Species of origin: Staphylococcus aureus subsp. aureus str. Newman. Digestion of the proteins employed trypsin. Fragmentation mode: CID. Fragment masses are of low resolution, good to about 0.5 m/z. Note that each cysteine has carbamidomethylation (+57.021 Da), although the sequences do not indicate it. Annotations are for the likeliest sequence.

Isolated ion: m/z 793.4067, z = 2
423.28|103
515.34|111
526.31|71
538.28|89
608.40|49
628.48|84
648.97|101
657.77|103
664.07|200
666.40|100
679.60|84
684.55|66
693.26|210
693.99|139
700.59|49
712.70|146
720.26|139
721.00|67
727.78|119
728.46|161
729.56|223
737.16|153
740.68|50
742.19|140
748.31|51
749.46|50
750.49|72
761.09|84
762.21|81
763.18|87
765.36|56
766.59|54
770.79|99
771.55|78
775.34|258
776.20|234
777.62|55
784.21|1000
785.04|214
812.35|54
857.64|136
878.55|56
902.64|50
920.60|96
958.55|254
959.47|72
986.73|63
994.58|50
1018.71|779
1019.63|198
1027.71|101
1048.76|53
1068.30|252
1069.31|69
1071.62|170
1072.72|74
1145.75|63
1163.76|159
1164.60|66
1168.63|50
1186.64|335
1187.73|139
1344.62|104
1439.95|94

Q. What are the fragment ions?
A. y(3) = 423.28, b(5) = 515.34, y(4) = 538.28, b(6) = 628.48, y(5) = 666.40, y(11)-H2O^2+ = 684.55, y(12)^2+ = 737.16, parent-H2O^2+ = 784.21, b(8)-H2O = 902.64, b(8) = 920.60, y(7) = 958.55, y(7) 13C = 959.47, b(9) = 1048.76, y(8) = 1071.62, y(8) 13C = 1072.72, b(10)-H2O = 1145.75, b(10) = 1163.76, b(10) 13C = 1164.60, y(9)-H2O = 1168.63, y(9) = 1186.64, y(9) 13C = 1187.73

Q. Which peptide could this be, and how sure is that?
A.
* LSAKDIYEKDFEK	firm

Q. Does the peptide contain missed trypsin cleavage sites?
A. 2: after K4 and K9.

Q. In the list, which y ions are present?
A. y3, y4, y5, y7, y8, y9 and y12.

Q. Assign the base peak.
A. That peak, m/z 784.21, is parent-H2O^2+: the whole peptide after loss of water.

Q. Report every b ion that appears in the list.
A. b5, b6, b8, b9 and b10.